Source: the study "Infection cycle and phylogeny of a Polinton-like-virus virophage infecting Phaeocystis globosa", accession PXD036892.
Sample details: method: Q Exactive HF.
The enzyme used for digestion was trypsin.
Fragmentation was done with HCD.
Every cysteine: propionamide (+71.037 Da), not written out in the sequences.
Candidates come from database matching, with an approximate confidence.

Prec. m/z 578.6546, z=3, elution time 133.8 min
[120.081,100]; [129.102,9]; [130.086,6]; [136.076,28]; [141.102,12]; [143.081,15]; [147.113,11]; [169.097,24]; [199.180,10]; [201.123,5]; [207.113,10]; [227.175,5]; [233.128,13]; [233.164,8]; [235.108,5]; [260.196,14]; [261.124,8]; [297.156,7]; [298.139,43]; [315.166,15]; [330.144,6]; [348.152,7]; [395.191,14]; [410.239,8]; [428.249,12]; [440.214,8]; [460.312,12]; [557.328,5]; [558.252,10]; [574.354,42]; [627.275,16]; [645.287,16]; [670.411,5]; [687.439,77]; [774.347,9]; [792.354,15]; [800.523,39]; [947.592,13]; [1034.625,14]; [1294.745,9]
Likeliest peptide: AAPAEPYSFLINSLLK
Match confidence: near certain, 99%
Close rivals: none in contention
Modified residues: none | Chemical formula: C82H128N18O23 | Matched intensity: 90% | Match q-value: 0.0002 | Source protein: Uncharacterized protein (PANT1444_LOCUS3422, A0A7S0E4R2)
Matched peaks:
120.081,immonium F
129.102,y1-H2O
130.086,y1-NH3
136.076,immonium Y
141.102,int(AP-CO)
143.081,b2
147.113,y1
169.097,int(AP)
199.180,int(LI-CO)
201.123,int(SL)
207.113,int(SF-CO)
227.175,int(LI)
233.128,int(PY-CO)
235.108,int(SF)
260.196,y2
261.124,int(PY)
297.156,int(INS-H2O)
298.139,int(PAE)
315.166,int(INS)
395.191,int(PAEP)
428.249,int(LINS)
440.214,b5
460.312,y4
557.328,y5-NH3
558.252,int(PAEPY)
574.354,y5
645.287,int(PAEPYS)
670.411,y6-NH3
687.439,y6
800.523,y7
947.592,y8
1034.625,y9
1294.745,y11